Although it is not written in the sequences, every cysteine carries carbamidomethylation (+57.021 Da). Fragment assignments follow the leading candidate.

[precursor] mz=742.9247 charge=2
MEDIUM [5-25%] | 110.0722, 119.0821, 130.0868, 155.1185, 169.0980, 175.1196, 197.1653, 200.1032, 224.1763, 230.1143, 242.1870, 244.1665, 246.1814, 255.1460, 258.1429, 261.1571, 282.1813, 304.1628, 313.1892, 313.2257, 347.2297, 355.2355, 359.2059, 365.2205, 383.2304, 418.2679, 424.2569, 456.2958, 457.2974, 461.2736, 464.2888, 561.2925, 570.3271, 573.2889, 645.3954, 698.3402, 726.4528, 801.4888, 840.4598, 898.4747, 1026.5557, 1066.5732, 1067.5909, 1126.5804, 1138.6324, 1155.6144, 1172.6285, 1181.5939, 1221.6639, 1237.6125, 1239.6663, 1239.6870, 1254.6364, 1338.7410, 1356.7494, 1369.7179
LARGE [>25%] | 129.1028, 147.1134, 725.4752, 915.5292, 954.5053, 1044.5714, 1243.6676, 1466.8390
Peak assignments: 147.1134 = y_1; 246.1814 = y_2; 347.2297 = y_3; 418.2679 = y_4; 645.3954 = y_6; 801.4888 = y_8; 915.5292 = y_9; 1044.5714 = y_10; 1172.6285 = y_11; 1243.6676 = y_12; 1356.7494 = y_13; 242.1870 = b_2; 313.2257 = b_3; 570.3271 = b_5; 840.4598 = b_8; 954.5053 = b_9; 1067.5909 = b_10; 1138.6324 = b_11; 1239.6663 = b_12; 1338.7410 = b_13; 129.1028 = y_1-H2O; 130.0868 = y_1-NH3; 726.4528 = y_7-H2O; 1026.5557 = y_10-H2O; 1155.6144 = y_11-NH3; 224.1763 = b_2-H2O; 424.2569 = b_4-NH3; 1221.6639 = b_12-H2O; 200.1032 = int AQ; 313.1892 = int LAQ
Leading candidate: KLAQENGVNLATVK (very high)
PTMs: none; Molecular formula: C64H113N19O21; Precursor error: -0.7 ppm; Intensity explained: 60%; Backbone bonds with an ion: 12 of 13; Protein match: Dihydrolipoamide acetyltransferase component of pyruvate dehydrogenase complex (dlaT, A0ABY3Z7Y8); Location: 311-324; Protein's organism: Streptomyces rimosus; Precursor neutral mass: 1483.835 Da; Order not fixed by the main ion series: G7-V8

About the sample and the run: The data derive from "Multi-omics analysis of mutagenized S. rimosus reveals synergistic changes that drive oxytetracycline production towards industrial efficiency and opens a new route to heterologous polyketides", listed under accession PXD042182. The sample is from Streptomyces rimosus subsp. rimosus. Proteolytic enzyme: trypsin. Instrument | Q Exactive HF. Where isotope peaks gave a fragment's charge, it was converted to its singly charged m/z.